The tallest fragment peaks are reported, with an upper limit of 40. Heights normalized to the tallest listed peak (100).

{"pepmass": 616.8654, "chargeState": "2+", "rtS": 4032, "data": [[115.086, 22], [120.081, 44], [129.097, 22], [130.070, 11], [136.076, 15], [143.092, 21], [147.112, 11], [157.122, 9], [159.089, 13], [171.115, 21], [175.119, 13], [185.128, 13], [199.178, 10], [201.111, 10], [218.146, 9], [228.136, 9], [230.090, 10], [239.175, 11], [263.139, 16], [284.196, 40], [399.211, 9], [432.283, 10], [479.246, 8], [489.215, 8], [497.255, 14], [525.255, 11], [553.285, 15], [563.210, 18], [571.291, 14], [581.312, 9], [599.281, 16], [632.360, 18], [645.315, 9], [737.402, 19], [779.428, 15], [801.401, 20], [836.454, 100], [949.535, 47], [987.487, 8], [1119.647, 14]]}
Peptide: LGLLGFAETLAK
Chance of being right: 99%
Modified residues: none; Elemental formula: C58H97N13O16; Calculated monoisotopic mass: 1231.7176 Da; Mass error: -1.1 ppm; Bond coverage: 9 of 11; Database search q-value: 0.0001; Order not shown by the fragments: A7-E8, T9-L10
Ion assignments: imm(F) (120.081), y1 (147.112), b2 (171.115), LA internal (185.128), y2 (218.146), b3 (284.196), y4 (432.283), y6 (632.360), y7 (779.428), y8 (836.454), y9 (949.535), y11 (1119.647)
Looks chimeric with: AANDSFAANWGVM[Oxidation]VSHR, charge 3, m/z 616.95; its peaks: y1 (175.119), y3 (399.211), y5 (645.315), y7 (801.401), y8 (987.487)

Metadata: The proteins had been digested by trypsin.